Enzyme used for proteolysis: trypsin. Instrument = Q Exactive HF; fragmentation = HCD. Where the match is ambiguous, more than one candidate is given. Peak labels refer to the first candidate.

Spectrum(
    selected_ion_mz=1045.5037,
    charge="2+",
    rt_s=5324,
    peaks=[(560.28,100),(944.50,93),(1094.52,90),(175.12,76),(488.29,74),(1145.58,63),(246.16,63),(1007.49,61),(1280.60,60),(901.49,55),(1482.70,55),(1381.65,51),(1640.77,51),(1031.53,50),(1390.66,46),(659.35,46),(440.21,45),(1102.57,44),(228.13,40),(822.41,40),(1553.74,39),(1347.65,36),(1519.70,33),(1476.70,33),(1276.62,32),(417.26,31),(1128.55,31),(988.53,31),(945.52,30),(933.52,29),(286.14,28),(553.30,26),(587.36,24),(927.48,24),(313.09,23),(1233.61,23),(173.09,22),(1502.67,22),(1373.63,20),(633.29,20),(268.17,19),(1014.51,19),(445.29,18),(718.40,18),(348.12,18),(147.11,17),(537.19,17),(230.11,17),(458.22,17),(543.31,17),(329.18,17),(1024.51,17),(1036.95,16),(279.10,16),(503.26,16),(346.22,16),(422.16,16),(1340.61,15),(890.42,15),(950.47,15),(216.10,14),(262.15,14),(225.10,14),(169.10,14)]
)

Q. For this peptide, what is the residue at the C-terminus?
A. Residue: arginine (R).

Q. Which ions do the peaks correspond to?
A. 175.12 y1 +R; 346.22 y2 +K(carb); 417.26 y3 +A; 488.29 y4 +A; 587.36 y5 +V; 718.40 y6 +M; 944.50 y8 +PE; 1031.53 y9 +S; 1145.58 y10 +N; 1276.62 y11 +M; 1390.66 y12 +N; 1519.70 y13 +E; 173.09 b2 +AT; 458.22 b5 +IDG; 1014.51 y9-17; 1128.55 y10-17; 1373.63 y12-17; 1502.67 y13-17; 268.17 b3-18; 440.21 b5-18; 553.30 b6-18; 286.14 internal-IDG

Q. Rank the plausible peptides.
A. ATIDGLENMNSPEMVAAK(carb)R, probability 0.90

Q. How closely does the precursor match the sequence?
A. theoretical_mz=1045.5039; error=-0.2 ppm.

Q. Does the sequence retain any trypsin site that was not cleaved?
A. Missed cleavages: none.

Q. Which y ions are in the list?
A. y1, y2, y3, y4, y5, y6, y8, y9, y10, y11, y12 and y13.